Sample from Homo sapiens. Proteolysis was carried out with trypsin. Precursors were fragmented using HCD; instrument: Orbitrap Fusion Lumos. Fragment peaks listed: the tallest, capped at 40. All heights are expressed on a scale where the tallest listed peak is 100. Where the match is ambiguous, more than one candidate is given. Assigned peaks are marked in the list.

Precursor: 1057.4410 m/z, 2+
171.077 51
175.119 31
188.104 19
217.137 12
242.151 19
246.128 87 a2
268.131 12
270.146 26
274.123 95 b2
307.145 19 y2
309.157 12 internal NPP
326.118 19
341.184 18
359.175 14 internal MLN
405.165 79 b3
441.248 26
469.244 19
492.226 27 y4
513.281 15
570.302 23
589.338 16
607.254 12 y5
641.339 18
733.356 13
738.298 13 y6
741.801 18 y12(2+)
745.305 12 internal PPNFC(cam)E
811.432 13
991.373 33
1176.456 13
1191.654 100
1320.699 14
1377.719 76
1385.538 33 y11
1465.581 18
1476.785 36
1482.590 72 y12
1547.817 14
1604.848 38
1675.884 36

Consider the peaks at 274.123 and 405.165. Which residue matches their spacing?
The separation is 131.042, consistent with methionine (M) at residue mass 131.040.

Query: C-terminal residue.
It is lysine (K).

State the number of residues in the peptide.
A total of 17 residues.

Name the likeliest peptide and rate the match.
1. C(cam)LMLNPPNFC(cam)EMDGQC(cam)K (0.99)

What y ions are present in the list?
y2, y4, y5, y6, y11 and y12.

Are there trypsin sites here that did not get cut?
Count: 0.

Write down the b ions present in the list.
b2 and b3.